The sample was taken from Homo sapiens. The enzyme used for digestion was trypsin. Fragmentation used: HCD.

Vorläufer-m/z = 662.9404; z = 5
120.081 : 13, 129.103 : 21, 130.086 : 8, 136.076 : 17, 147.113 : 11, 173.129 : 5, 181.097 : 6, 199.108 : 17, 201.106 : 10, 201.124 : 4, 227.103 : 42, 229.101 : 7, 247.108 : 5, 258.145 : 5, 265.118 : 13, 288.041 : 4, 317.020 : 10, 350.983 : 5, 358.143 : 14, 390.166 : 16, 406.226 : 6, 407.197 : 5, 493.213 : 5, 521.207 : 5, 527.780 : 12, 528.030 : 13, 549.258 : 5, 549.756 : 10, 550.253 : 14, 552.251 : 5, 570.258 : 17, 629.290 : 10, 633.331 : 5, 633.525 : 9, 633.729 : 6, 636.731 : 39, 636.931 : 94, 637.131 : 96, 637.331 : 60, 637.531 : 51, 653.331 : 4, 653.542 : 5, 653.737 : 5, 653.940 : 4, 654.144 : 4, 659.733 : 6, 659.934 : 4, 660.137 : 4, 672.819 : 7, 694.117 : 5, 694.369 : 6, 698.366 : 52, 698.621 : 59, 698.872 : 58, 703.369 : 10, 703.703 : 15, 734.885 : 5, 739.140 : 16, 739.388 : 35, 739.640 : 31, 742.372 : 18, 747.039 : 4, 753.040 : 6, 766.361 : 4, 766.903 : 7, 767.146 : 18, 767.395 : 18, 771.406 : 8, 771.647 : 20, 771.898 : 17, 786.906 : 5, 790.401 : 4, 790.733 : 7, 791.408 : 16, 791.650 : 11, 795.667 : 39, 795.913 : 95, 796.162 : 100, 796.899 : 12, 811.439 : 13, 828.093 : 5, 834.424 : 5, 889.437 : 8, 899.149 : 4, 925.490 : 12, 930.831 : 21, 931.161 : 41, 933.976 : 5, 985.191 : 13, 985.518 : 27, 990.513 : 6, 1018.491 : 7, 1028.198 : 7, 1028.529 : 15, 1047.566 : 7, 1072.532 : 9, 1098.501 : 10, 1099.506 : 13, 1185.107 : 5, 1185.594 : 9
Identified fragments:
147.113,y1
407.197,y3
570.258,y4
698.366,y5
811.439,y6
406.226,y6 2+
703.369,y17 3+
930.831,y23 3+
985.191,y24 3+
1028.198,y25 3+
636.731,y26 5+
229.101,b2
358.143,b3
521.207,b4
129.103,y1-H2O
130.086,y1-NH3
258.145,y2-H2O
390.166,y3-NH3
552.251,y4-H2O
633.331,y11-H2O 2+
201.106,a2
493.213,a4
120.081,immonium F
136.076,immonium Y
636.931,y26 5+ iso1
637.131,y26 5+ iso2
637.331,y26 5+ iso3
703.703,y17 3+ iso1
931.161,y23 3+ iso1
985.518,y24 3+ iso1
1028.529,y25 3+ iso1
Candidates:
- MPEYPTLQKDFRRTTYANSSLIKYMEK 0.90
Modifications: none
Calculated monoisotopic mass: 3309.6526 Da
Intensity explained: 40%
Protein match: Cyclin-dependent kinase 19 (CDK19, Q9BWU1)
Location: 273-299
Observed mass: 3309.666 Da